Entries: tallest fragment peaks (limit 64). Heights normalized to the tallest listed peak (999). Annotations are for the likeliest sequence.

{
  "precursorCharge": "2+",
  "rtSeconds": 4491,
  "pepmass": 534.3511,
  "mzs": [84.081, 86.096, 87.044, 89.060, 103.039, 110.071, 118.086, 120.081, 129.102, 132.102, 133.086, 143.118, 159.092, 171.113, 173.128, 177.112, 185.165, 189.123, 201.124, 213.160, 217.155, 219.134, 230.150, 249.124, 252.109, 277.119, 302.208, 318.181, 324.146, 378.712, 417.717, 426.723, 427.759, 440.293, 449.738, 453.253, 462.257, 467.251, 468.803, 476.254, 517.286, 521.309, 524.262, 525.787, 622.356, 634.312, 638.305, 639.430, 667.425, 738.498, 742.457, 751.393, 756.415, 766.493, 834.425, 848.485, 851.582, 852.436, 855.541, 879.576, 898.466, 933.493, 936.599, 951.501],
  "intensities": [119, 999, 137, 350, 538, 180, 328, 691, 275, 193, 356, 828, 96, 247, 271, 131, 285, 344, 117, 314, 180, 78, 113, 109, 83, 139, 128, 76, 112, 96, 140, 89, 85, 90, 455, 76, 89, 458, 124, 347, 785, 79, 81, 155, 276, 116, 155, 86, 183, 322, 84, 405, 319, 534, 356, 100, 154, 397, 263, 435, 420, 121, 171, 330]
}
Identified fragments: immonium L/I 86.096, b7 766.493, b8 879.576, y2 189.123, a7 738.498, b2 213.160, a2 185.165, y8 855.541, y2-H2O 171.113, y1 132.102, b6 667.425, b9 936.599, a8 851.582, y3 302.208, b9 2+ 468.803, b8 2+ 440.293, a6 639.430, y7 742.457
Peptide: VLLRQGVLGI
Confidence: almost certain
Also possible: -
Modified residues: none; Elemental formula: C49H90N14O12; Precursor error: +1.3 ppm; Bond coverage: 6 of 9; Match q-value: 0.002; Source protein: Small ribosomal subunit protein uS3 (RPS3, P23396); Position in protein: 175-184; Protein's organism: Homo sapiens; Precursor neutral mass: 1066.688 Da; Residues the ladder does not order: V1-L2, R4-G6
Another precursor seems to contribute: SLWHNITVV (2+), giving y1 118.086, b2 201.124, y2 217.155, b4 524.262, b5 638.305, b6 751.393, b7 852.436, b8 951.501

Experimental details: The sample is from Homo sapiens. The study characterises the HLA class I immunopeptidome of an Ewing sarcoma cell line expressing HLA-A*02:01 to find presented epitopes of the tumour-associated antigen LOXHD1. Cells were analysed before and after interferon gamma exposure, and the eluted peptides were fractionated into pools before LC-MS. Recorded for this sample: run type: fraction series; strain: SK-N-MC expressing HLA-A*02:01; material: cells; health: Ewing sarcoma; treatment: interferon gamma; dose: 100 IU/mL; time: 24 h; extract: HLA class I peptides (bb7.2 immunoprecipitation); fraction: 7. Enzyme field: none; sample not digested. Run on Orbitrap Fusion, fragmented with HCD.